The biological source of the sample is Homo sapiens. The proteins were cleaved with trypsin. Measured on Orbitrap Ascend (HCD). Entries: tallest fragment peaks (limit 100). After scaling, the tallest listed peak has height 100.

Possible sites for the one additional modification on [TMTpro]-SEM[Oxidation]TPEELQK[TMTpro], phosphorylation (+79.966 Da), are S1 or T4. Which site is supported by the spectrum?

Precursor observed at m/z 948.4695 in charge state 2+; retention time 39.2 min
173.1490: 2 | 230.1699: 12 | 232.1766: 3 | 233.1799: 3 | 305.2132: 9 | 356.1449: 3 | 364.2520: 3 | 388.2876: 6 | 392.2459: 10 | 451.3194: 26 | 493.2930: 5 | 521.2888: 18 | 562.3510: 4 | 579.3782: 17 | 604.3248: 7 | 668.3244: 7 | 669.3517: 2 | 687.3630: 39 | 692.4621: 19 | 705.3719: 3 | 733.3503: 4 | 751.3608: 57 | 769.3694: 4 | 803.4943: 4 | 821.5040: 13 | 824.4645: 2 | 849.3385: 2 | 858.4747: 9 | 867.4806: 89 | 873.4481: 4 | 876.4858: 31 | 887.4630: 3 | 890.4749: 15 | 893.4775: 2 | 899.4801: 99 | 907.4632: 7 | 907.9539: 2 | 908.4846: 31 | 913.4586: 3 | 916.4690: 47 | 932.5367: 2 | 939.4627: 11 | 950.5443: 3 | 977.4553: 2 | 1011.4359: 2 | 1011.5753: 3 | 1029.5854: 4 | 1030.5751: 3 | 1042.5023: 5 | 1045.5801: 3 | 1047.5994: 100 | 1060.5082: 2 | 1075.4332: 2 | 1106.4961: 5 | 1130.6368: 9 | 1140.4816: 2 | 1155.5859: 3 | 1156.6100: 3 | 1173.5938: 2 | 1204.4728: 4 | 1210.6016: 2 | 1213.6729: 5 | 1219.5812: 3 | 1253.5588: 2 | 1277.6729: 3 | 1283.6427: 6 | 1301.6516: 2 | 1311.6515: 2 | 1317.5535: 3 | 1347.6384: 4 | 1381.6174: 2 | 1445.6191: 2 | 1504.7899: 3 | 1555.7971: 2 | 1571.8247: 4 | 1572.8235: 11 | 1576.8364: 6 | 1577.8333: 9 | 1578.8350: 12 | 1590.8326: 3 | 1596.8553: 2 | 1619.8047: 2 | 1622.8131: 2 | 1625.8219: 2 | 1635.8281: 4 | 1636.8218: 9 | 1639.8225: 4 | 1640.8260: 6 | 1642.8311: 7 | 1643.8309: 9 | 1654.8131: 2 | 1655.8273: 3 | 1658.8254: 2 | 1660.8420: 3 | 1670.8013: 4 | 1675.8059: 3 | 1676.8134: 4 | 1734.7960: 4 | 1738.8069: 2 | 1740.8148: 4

The modification resides on T4; written in full, [TMTpro]-SEM[Oxidation]T[Phospho]PEELQK[TMTpro]. T4 fits b_1 at 392.2459, b_2 at 521.2888 and b_3 at 668.3244; the alternative, S1, fails to.

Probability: 99%
Identified fragments:
451.3194  y_1
579.3782  y_2
692.4621  y_3
821.5040  y_4
950.5443  y_5
1047.5994  y_6
392.2459  b_1
521.2888  b_2
668.3244  b_3
849.3385  b_4
1075.4332  b_6
1204.4728  b_7
1317.5535  b_8
1445.6191  b_9
562.3510  y_2-NH3
803.4943  y_4-H2O
932.5367  y_5-H2O
1029.5854  y_6-H2O
1030.5751  y_6-NH3
1130.6368  y_7-H3PO4
1210.6016  y_7-H2O
1277.6729  y_8-H3PO4
1311.6515  y_8-CH4SO
604.3248  b_3-CH4SO
751.3608  b_4-H3PO4
977.4553  b_6-H3PO4
1011.4359  b_6-CH4SO
1106.4961  b_7-H3PO4
1140.4816  b_7-CH4SO
1219.5812  b_8-H3PO4
1253.5588  b_8-CH4SO
1347.6384  b_9-H3PO4
1381.6174  b_9-CH4SO
364.2520  a_1
493.2930  a_2
899.4801  prec-H3PO4++
916.4690  prec-CH4SO++
939.4627  prec-H2O++
356.1449  internal-PEE
305.2132  whole tag